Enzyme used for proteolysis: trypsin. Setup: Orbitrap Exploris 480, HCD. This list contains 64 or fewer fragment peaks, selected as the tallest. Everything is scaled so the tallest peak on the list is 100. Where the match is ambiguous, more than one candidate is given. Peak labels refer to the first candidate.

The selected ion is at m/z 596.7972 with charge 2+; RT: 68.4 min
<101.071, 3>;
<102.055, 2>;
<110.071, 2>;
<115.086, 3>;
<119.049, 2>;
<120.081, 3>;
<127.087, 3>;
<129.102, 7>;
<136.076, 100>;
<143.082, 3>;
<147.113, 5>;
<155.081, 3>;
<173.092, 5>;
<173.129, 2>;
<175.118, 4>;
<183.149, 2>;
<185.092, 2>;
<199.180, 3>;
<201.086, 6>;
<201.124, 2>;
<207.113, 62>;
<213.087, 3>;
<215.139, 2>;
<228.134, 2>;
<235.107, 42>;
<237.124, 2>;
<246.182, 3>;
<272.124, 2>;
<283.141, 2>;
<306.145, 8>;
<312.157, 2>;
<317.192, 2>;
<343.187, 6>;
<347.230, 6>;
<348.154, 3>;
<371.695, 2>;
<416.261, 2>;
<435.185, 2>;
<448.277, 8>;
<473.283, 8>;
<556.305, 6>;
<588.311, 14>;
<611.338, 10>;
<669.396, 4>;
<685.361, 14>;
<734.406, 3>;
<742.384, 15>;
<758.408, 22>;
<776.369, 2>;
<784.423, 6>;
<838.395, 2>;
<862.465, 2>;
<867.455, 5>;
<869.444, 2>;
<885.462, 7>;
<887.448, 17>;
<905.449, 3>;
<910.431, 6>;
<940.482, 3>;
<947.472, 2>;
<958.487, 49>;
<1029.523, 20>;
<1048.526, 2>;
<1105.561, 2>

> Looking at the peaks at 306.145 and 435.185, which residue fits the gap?
The spacing of 129.040 matches glutamate (E), whose residue mass is 129.043.

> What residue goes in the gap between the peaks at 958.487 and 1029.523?
Subtraction gives 71.036, which matches the residue mass of alanine (A) (71.037).

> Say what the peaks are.
147.113: y1 | 246.182: y2 | 347.230: y3 | 448.277: y4 | 611.338: y5 | 758.408: y6 | 887.448: y7 | 958.487: y8 | 1029.523: y9 | 235.107: b2 | 306.145: b3 | 435.185: b4 | 129.102: y1-H2O | 869.444: y7-H2O | 940.482: y8-H2O | 207.113: a2 | 115.086: internal AA-CO | 143.082: internal AA | 173.092: internal AE-CO | 173.129: internal TV-CO | 201.086: internal AE | 201.124: internal TV | 272.124: internal AAE | 348.154: internal AEF | 102.055: imm E | 120.081: imm F | 136.076: imm Y

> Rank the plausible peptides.
YAAEFYTTVK (0.99)

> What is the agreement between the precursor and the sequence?
The theoretical value, m/z 596.7979, yields a relative error of -1.1 ppm.